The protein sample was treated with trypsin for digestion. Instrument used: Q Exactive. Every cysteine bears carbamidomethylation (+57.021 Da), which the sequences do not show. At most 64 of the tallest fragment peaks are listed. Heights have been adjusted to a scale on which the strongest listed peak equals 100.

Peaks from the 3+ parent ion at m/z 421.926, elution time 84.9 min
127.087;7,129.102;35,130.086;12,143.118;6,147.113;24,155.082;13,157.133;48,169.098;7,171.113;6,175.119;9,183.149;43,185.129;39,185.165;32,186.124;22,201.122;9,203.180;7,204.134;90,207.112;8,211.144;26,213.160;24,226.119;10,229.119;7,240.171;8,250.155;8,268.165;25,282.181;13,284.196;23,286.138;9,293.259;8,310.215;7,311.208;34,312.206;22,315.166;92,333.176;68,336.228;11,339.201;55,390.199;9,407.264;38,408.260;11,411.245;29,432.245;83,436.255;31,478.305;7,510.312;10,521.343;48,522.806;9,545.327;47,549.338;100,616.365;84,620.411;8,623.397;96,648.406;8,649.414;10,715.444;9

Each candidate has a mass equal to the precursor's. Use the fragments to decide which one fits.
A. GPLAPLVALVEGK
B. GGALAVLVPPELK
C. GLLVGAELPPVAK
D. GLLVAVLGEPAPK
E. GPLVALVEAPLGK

Best fit: A
Counting the matched b and y ions gives 12 for A, 1 for B, 3 for C, 3 for D and 4 for E.

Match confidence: confident
Matched peaks: 127.09 [a2], 129.10 [y1-H2O], 130.09 [y1-NH3], 143.12 [int. VA-CO], 147.11 [y1], 155.08 [b2], 157.13 [int. LA-CO], 169.10 [int. AP], 171.11 [int. VA], 183.15 [int. PL-CO], 185.13 [int. LA], 185.17 [int. LV-CO], 186.12 [y2-H2O], 201.12 [int. VE-CO], 204.13 [y2], 211.14 [int. PL], 213.16 [int. LV], 229.12 [int. VE], 240.17 [a3], 250.16 [b3-H2O], 268.17 [b3], 282.18 [int. PLA], 284.20 [int. LVA], 286.14 [int. VEG], 310.22 [int. PLV], 311.21 [a4], 315.17 [y3-H2O], 333.18 [y3], 339.20 [b4], 408.26 [a5], 432.25 [y4], 436.26 [b5], 521.34 [a6], 545.33 [y5], 549.34 [b6], 616.37 [y6], 620.41 [a7], 648.41 [b7]